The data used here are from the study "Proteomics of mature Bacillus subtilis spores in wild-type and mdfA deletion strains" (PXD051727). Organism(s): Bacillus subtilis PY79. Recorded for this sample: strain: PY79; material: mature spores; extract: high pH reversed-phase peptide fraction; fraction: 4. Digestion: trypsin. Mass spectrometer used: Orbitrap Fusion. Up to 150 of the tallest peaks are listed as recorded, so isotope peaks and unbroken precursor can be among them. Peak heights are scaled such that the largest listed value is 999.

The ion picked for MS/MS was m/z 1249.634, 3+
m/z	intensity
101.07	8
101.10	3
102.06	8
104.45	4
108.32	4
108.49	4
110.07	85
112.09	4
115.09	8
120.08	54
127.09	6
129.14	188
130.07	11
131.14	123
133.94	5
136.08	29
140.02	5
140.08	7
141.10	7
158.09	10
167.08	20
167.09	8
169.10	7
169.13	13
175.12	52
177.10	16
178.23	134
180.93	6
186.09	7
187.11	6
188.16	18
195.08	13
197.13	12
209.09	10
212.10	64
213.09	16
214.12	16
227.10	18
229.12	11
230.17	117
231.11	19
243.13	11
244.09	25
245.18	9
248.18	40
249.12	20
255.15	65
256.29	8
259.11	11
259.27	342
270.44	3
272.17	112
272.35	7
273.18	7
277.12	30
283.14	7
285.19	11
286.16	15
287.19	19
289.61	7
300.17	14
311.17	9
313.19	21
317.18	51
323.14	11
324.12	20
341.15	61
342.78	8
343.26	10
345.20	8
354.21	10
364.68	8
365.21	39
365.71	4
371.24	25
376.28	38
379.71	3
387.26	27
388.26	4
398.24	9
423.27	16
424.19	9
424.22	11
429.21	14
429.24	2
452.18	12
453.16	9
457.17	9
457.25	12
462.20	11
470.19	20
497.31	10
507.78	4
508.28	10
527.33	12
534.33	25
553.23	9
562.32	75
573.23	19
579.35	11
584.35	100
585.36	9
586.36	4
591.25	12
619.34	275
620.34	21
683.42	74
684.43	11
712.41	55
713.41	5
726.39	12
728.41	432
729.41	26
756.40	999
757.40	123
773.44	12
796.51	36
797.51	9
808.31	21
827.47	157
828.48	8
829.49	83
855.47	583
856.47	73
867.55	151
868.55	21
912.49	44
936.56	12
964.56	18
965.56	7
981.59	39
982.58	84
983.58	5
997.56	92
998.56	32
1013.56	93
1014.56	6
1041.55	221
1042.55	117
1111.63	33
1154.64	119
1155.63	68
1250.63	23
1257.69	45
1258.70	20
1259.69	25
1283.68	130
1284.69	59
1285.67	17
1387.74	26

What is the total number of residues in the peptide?
The peptide has 32 residues.

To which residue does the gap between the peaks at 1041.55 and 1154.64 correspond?
A residue mass of 113.08, that of leucine or isoleucine (L/I), matches the observed gap of 113.09.

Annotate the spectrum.
175.12 y1; 272.17 y2; 371.24 y3; 527.33 y5; 584.35 y6; 683.42 y7; 796.51 y8; 867.55 y9; 981.59 y10; 1257.69 y12; 287.19 b1; 562.32 b3; 619.34 b4; 756.40 b5; 855.47 b6; 1041.55 b7; 1154.64 b8; 1283.68 b9; 158.09 y1-NH3; 255.15 y2-NH3; 354.21 y3-NH3; 964.56 y10-NH3; 387.26 a2; 534.33 a3; 728.41 a5; 827.47 a6; 169.13 int. VP-CO; 186.09 int. NA; 197.13 int. VP; 209.09 int. EP-H2O; 212.10 int. PN; 214.12 int. VGG; 227.10 int. EP; 243.13 int. IE; 244.09 int. NE; 249.12 int. EF-CO; 259.11 int. EF-H2O; 277.12 int. EF; 286.16 int. VW; 300.17 int. WI; 313.19 int. VGGV; 323.14 int. EPN-H2O; 341.15 int. EPN; 398.24 int. NAIV; 424.19 int. FEF; 429.21 int. WIE; 462.20 int. FENA; 470.19 int. EPNE; 553.23 int. FEFE; 101.07 immonium Q; 102.06 immonium E; 110.07 immonium H; 112.09 immonium R-NH3; 120.08 immonium F; 230.17 tag ion; 129.14 tag reporter; 131.14 tag reporter; 273.18 y2 isotope; 388.26 a2 isotope; 585.36 y6 isotope; 586.36 y6 2nd isotope; 620.34 b4 isotope; 684.43 y7 isotope; 729.41 a5 isotope; 757.40 b5 isotope; 797.51 y8 isotope; 828.48 a6 isotope; 856.47 b6 isotope; 868.55 y9 isotope; 965.56 y10-NH3 isotope; 1042.55 b7 isotope; 1258.70 y12 isotope; 1284.69 b9 isotope

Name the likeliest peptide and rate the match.
[TMT6plex]-GQFGHVWIEFEPNEEGAGFEFENAIVGGVVPR
Posterior probability: 90%